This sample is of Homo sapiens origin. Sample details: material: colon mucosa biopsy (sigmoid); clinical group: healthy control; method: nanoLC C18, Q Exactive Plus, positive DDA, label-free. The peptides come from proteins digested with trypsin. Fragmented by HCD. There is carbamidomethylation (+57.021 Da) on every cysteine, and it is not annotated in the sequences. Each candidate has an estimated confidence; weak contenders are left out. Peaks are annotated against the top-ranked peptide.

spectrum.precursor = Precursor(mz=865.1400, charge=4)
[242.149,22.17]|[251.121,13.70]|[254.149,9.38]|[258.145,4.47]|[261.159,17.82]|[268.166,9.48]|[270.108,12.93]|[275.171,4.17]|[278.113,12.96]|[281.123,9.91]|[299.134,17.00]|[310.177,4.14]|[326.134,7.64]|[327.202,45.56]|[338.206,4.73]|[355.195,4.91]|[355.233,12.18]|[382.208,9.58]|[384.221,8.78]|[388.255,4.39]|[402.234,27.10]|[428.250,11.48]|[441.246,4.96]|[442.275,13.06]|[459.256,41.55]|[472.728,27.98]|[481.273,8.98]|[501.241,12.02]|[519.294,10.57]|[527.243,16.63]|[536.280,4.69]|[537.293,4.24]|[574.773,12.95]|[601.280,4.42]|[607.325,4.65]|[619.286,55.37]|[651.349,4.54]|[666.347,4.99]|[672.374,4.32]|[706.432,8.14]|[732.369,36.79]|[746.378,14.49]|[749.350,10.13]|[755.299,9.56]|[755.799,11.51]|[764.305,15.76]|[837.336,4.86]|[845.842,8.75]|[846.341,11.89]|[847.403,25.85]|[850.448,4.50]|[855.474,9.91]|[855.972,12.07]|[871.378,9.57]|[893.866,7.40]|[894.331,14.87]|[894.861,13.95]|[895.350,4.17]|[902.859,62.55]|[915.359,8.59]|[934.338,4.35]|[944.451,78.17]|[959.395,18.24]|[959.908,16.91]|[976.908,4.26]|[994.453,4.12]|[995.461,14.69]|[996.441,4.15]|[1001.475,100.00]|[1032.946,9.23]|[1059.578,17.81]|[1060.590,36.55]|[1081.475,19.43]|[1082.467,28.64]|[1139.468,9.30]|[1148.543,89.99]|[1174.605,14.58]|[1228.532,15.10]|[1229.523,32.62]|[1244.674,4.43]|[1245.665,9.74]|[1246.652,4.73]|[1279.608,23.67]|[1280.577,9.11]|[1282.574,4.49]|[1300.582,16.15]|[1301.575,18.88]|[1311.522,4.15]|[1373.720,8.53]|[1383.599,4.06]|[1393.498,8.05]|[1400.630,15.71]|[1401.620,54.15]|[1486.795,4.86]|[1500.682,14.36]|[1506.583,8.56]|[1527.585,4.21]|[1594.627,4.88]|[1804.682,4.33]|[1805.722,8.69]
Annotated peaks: 402.234 (y4), 459.256 (y5), 619.286 (y6), 732.369 (y7), 847.403 (y8), 944.451 (y9), 472.728 (y9++), 1001.475 (y10), 501.241 (y10++), 1148.543 (y11), 574.773 (y11++), 261.159 (b2), 672.374 (b6), 1032.946 (b18++), 1228.532 (b21++), 384.221 (y4-H2O), 441.246 (y5-H2O), 601.280 (y6-H2O), 270.108 (internal GPD), 281.123 (internal PNS-H2O), 299.134 (internal PNS), 527.243 (internal PNSLD)
Potential peptides:
#1 LFPNSLDQTDMHGDSEYNIMFGPDICGPGTK with an M+1 precursor (confidence 90%)
PTMs: only the fixed ones | Elemental formula: C149H222N38O51S3 | Theoretical neutral mass: 3455.5108 Da